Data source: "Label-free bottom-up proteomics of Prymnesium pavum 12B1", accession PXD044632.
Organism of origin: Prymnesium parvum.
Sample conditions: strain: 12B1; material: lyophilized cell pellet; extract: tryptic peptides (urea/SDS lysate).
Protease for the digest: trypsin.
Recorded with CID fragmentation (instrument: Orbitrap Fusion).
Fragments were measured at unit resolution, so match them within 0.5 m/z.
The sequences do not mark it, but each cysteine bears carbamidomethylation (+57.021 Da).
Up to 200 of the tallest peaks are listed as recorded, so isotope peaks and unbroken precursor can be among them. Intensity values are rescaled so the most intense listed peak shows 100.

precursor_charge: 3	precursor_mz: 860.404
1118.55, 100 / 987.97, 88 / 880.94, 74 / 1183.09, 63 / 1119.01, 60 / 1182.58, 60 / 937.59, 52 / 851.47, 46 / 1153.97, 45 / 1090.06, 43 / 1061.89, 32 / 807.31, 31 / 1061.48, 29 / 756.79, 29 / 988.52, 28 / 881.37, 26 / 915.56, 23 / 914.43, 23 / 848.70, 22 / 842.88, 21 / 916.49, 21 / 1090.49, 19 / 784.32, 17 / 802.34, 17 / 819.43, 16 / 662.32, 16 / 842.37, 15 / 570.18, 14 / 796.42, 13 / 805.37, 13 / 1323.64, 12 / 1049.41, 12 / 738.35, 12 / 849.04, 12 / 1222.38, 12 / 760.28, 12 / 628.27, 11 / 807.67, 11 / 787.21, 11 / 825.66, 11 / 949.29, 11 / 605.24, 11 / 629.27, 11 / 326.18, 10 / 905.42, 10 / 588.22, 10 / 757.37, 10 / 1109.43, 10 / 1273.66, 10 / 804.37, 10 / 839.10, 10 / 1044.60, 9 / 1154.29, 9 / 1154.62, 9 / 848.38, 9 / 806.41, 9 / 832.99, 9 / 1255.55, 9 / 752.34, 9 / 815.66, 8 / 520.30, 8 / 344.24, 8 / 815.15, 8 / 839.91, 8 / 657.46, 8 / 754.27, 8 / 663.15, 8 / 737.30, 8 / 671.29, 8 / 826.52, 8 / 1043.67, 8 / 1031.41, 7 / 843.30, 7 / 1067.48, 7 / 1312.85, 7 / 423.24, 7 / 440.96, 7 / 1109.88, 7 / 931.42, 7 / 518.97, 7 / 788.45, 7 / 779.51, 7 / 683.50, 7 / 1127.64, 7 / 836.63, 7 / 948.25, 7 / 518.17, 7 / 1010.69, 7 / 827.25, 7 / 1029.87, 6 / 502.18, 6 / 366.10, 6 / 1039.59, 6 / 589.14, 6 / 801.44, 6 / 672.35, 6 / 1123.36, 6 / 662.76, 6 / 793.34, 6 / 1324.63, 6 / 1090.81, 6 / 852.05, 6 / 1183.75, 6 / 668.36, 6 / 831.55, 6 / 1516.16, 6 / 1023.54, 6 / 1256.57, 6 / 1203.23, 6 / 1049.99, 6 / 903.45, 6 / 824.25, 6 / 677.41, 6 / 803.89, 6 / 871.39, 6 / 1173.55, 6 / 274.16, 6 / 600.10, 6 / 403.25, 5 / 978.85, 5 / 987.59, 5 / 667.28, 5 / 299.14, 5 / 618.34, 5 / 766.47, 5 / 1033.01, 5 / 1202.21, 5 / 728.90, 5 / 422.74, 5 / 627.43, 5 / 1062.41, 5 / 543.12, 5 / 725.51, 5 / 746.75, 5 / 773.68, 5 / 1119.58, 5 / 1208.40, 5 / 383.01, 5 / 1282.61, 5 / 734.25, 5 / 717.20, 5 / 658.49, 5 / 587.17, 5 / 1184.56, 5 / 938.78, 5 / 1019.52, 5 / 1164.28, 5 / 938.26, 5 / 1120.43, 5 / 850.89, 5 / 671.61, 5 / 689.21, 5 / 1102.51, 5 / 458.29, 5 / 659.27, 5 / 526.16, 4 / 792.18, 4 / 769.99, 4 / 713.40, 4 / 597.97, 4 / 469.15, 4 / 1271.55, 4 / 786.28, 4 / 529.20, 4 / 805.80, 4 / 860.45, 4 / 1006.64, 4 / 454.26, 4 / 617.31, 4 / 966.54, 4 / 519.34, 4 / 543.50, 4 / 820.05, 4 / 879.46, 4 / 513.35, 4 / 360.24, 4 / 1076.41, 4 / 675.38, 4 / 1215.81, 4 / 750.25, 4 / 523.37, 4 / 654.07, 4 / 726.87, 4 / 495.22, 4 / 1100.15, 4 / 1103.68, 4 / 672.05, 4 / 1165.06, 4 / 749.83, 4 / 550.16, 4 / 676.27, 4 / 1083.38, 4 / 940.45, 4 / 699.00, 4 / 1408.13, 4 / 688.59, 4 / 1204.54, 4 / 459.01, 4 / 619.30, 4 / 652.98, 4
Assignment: TNGAGGFTLFTPSEERLESGMYSK [99%]
Monoisotopic mass: 2578.2010 Da
Share of listed intensity explained: 33%
Cleavages seen: 11 of 23
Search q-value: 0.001
From protein: AAA+ ATPase domain-containing protein (AB1Y20_018915, A0AB34JR43)
Protein's organism: Prymnesium parvum
Neutral mass: 2578.190 Da
Interpreted peaks:
326.18: b4-H2O
344.24: b4
458.29: b6
588.22: b7-NH3
605.24: b7
756.79: y13^2
784.32: y7-NH3
802.34: b9-NH3
807.31: y14^2
819.43: b9
880.94: y15^2
914.43: y8
937.59: y16^2
966.54: b10
987.97: y17^2
1049.41: b11-H2O
1061.89: y18^2
1067.48: b11
1090.06: y19^2
1118.55: y20^2
1153.97: y21^2
1182.58: y22^2